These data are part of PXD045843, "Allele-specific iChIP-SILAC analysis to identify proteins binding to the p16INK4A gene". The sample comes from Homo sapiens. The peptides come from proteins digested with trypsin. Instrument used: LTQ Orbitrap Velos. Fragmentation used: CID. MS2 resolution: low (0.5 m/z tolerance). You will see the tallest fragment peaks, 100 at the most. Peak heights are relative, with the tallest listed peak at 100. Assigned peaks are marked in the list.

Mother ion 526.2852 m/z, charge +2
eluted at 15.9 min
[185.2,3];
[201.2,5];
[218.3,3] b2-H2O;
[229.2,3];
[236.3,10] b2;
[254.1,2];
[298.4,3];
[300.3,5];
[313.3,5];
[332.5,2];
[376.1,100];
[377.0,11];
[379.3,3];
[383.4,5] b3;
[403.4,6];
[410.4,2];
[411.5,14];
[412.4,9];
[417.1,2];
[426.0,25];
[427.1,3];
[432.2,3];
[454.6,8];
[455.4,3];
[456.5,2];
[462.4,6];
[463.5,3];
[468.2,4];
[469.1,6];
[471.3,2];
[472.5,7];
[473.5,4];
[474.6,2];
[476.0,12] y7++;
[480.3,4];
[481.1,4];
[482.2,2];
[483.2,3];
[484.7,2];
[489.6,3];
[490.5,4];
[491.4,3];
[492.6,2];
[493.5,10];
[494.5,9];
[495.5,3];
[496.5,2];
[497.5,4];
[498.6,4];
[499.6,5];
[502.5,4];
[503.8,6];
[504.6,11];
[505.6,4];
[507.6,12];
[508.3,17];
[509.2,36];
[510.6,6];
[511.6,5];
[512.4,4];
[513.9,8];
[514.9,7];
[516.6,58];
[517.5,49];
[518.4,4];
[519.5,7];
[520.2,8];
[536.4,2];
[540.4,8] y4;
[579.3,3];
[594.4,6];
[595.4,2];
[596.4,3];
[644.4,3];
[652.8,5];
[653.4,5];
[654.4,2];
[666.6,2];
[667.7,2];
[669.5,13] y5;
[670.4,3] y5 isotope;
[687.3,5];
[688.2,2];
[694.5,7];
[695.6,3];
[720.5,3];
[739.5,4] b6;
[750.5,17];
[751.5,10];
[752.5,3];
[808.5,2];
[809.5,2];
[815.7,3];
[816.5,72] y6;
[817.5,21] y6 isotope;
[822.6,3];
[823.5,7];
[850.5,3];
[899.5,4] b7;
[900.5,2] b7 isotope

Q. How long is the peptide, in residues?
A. Residue count: 8.

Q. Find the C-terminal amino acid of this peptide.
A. Lysine, written K.

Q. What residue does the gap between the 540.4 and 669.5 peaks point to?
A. The interval measures 129.1 and matches glutamate (E), residue mass 129.0.

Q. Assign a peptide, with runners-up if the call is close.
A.
1. TK[+6.0201]FENLC[+57.0215]K[+6.0201] (high)

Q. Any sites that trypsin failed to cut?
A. Missed sites: 0.

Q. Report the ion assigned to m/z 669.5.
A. m/z 669.5 is y5: the last 5 residues (ENLCK), charge 1+.

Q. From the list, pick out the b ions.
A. b2, b3, b6 and b7.